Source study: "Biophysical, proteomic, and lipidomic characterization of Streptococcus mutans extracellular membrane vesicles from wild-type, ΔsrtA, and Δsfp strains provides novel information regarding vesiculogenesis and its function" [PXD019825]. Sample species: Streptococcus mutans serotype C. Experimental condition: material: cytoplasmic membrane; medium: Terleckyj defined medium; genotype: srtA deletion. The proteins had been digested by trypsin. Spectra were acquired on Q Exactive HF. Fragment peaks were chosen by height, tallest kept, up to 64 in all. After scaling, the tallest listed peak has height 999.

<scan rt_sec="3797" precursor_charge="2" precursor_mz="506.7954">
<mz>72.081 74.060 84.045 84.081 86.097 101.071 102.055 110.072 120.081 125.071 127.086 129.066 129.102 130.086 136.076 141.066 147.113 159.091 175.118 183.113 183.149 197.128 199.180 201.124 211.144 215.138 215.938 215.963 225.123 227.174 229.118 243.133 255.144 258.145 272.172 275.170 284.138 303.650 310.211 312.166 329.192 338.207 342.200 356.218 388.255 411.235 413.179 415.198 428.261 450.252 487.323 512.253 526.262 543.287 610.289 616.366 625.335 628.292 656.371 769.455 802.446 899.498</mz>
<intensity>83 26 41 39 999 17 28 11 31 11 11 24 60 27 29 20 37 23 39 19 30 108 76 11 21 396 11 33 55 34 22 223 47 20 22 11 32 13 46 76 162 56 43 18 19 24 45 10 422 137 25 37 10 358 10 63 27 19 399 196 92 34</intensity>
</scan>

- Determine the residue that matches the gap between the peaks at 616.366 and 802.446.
  The gap equals 186.080 and corresponds to tryptophan (W), which has a residue mass of 186.079.

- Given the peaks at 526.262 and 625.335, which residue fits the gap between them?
  The residue mass of valine (V) is 99.068, which matches the gap of 99.073.

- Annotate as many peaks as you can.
  147.11 [y1], 275.17 [y2], 388.26 [y3], 487.32 [y4], 616.37 [y5], 802.45 [y6], 899.50 [y7], 450.25 [y7 2+], 211.14 [b2], 526.26 [b4], 625.34 [b5], 129.10 [y1-H2O], 130.09 [y1-NH3], 258.15 [y2-NH3], 183.15 [a2], 342.20 [int(EVL)], 413.18 [int(PWE)], 415.20 [int(WEV)], 512.25 [int(PWEV)], 72.08 [immonium V], 84.05 [immonium E-H2O], 84.08 [immonium K-NH3], 86.10 [immonium L/I], 101.07 [immonium Q], 102.06 [immonium E], 159.09 [immonium W]

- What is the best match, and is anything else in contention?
  IPWEVLQK - almost certain
Likely interfering peptide: ELILDVGPR (2+, m/z 506.30): 175.12 [y1], 243.13 [b2], 272.17 [y2], 329.19 [y3], 356.22 [b3], 428.26 [y4], 543.29 [y5], 656.37 [y6], 769.46 [y7]